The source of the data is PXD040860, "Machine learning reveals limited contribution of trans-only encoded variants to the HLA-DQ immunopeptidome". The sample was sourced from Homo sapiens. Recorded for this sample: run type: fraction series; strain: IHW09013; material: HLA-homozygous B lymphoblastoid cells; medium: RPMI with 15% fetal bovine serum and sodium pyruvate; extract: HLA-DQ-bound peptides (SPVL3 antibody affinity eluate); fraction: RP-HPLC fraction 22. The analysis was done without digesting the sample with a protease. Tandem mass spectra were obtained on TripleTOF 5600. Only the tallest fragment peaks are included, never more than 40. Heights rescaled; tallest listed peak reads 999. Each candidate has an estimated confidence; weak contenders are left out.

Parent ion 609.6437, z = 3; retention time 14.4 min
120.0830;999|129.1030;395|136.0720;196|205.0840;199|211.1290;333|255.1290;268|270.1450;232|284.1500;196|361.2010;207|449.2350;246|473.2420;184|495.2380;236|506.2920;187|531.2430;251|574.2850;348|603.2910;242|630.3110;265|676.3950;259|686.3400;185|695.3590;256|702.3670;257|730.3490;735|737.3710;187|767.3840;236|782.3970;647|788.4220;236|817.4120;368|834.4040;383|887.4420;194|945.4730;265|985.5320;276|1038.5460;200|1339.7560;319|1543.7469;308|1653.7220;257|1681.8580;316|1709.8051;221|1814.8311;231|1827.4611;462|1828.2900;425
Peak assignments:
531.2430 → b5
730.3490 → b7 +AQ
817.4120 → b8 +S
945.4730 → b9 +K
473.2420 → b9++
603.2910 → b11++ +M[Oxidation]L
1709.8051 → b17
120.0830 → F immonium
Best hit: ARSESAQSKM[Oxidation]LSGVGGFV
Certainty: 90%
Mods: oxidation on M10 | Elemental formula: C76H127N23O27S | Mass error: +5.5 ppm | Matched intensity: 27% | Observed mass: 1825.909 Da